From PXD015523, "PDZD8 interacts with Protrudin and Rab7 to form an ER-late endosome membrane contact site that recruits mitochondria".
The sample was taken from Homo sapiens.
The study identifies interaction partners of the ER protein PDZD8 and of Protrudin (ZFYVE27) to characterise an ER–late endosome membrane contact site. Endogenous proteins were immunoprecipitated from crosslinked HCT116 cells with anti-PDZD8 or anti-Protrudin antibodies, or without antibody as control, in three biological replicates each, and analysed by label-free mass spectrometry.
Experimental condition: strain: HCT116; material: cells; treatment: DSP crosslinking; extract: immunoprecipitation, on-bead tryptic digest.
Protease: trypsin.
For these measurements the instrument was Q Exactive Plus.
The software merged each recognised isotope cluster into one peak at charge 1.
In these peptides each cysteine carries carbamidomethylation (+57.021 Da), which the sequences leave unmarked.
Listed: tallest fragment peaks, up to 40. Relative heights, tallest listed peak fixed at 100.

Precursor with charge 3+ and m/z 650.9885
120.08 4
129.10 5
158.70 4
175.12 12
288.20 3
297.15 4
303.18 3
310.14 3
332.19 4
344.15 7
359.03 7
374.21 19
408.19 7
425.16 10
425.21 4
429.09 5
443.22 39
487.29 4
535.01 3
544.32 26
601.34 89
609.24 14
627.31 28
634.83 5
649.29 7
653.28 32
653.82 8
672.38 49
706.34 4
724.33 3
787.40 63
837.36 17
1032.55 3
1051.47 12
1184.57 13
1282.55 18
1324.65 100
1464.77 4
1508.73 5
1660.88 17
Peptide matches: {"VGSAQPSPPDDLDAGGLAQR": "very high, 99%"}
Mods: none | Molecular formula: C81H131N25O31 | Error: -0.3 ppm | Explained intensity: 79% | Cleavages seen: 12 of 19 | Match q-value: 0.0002 | Observed mass: 1949.944 Da | Stretches of unproven order: V1-Q5, P8-D11
Marked peaks:
1324.65: y13
601.34: y6
787.40: y8
672.38: y7
443.22: b5
653.28: internal PPDDLD
627.31: b7
544.32: y5
374.21: y3
1051.47: b11
175.12: y1
425.16: internal PPDD
653.82: y13-H2O^2
344.15: internal GSAQ
129.10: a2
1508.73: y15
487.29: y4
425.21: b5-H2O
706.34: y14^2
297.15: b4-H2O
310.14: internal PPD
303.18: y2